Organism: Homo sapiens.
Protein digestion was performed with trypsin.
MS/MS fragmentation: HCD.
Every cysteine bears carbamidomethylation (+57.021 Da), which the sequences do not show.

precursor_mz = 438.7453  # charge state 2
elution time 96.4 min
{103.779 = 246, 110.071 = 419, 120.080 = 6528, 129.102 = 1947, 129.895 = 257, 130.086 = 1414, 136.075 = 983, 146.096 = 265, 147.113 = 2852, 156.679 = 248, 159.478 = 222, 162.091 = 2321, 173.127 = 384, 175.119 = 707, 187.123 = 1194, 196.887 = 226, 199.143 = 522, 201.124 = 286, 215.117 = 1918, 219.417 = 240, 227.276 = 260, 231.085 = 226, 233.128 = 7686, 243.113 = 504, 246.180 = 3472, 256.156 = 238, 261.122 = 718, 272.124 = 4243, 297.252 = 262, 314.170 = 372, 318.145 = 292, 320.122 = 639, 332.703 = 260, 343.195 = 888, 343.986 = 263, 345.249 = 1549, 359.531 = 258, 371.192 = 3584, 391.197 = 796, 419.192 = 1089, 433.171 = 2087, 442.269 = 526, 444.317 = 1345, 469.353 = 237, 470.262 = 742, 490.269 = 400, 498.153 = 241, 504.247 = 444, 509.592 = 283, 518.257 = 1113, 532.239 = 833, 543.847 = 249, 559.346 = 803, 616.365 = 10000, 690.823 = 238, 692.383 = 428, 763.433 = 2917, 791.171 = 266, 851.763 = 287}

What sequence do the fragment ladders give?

With a charge of 2+, the precursor at m/z 438.7453 amounts to 875.476 Da as a neutral molecule.

y ladder as read from the C-terminus, with water plus a proton (19.018) as the base:
y1 147.113: +128.095 = K
y2 246.180: +99.067 = V
y3 345.249: +99.069 = V
y4 444.317: +99.068 = V
y5 559.346: +115.029 = D
y6 616.365: +57.019 = G
y7 763.433: +147.068 = F
Final y -> MH+: 113.05 = A with the terminal +42.01

In the b series, reading runs from the N-terminus and begins at a proton (1.007):
b2 261.122: +260.115 = a gap that could be L/I + M(+15.99), or P + Y
b3 318.145: +57.023 = G
b4 433.171: +115.026 = D
b5 532.239: +99.068 = V
Subtracting water and the last b ion from MH+: 326.23 = a stretch of undetermined residues

So the match is [+42.0106]-AFGDVVVK, and its mass works out to 875.475 Da.

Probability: 99%
Assigned peaks:
- 120.080: F immonium
- 129.102: y1-H2O
- 130.086: y1-NH3
- 147.113: y1
- 199.143: VV internal
- 233.128: a2
- 243.113: b2-H2O
- 246.180: y2
- 261.122: b2
- 272.124: GDV internal
- 314.170: DVV internal
- 318.145: b3
- 320.122: FGD internal
- 345.249: y3
- 371.192: GDVV internal
- 419.192: FGDV internal
- 433.171: b4
- 444.317: y4
- 504.247: a5
- 532.239: b5
- 559.346: y5
- 616.365: y6
- 763.433: y7